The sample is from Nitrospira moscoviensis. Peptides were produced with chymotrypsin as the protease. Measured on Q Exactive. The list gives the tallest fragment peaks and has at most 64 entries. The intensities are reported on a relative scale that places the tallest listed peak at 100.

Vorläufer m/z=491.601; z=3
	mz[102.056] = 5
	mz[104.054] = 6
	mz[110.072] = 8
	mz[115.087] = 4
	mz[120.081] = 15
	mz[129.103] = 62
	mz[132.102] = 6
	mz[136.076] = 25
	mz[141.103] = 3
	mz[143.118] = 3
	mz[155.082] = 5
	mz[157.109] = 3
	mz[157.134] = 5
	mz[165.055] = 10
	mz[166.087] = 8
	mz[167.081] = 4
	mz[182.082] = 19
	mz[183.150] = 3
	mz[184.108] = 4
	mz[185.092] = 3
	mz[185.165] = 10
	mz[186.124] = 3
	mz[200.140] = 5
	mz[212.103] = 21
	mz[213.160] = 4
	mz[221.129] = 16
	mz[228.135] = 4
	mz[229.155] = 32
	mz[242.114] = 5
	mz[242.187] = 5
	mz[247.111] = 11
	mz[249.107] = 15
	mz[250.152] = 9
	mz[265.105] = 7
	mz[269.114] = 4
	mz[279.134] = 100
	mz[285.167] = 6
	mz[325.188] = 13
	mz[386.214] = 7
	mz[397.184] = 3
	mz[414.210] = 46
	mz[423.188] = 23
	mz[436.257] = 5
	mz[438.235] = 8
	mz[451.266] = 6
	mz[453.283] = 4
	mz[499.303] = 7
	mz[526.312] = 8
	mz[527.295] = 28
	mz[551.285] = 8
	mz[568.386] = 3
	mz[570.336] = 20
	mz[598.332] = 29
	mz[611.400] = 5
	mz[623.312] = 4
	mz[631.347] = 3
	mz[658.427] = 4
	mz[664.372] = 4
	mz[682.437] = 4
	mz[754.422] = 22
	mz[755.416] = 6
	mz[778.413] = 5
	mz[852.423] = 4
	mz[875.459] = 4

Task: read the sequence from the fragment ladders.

The precursor ion (m/z 491.601, charge 3+) has a neutral mass of 1471.781 Da.

y series, C-terminal end first, starting from the mass of water plus a proton (19.018):
y1 182.082: +163.064 = Y
y2 269.114: +87.032 = S
y4 423.188: +154.074 = perhaps G + P (order unknown)
y5 551.285: +128.097 = K
y6 664.372: +113.087 = L/I
y7 778.413: +114.041 = N
y8 875.459: +97.046 = P
From the last y ion to the intact peptide (MH+): 597.33 = a stretch of undetermined residues

b-ion ladder, read starting at the N-terminus, from a single proton (1.007):
b2 285.167: +284.160 = perhaps Q + R (order unknown)
b3 414.210: +129.043 = E
b4 527.295: +113.085 = L/I
b5 598.332: +71.037 = A

Together the steps give {284.160}ELAPNLK{154.074}SY, with each open stretch written as its mass. Leu and Ile weigh the same, so both are written L.

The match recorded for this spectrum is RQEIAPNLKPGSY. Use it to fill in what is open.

284.160 = RQ (calculated 284.160)
154.074 = PG (calculated 154.074)
Calculated mass 1471.778 Da; observed 1471.781 Da.

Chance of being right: 99%
Identified fragments:
* 102.06 = imm E
* 136.08 = imm Y
* 182.08 = y1
* 242.11 = internal PGS
* 269.11 = y2
* 285.17 = b2
* 325.19 = internal PNL
* 386.21 = a3
* 397.18 = b3-NH3
* 414.21 = b3
* 423.19 = y4
* 438.24 = y8^2
* 453.28 = internal PNLK
* 499.30 = a4
* 527.30 = b4
* 551.29 = y5
* 570.34 = a5
* 598.33 = b5
* 664.37 = y6
* 778.41 = y7
* 875.46 = y8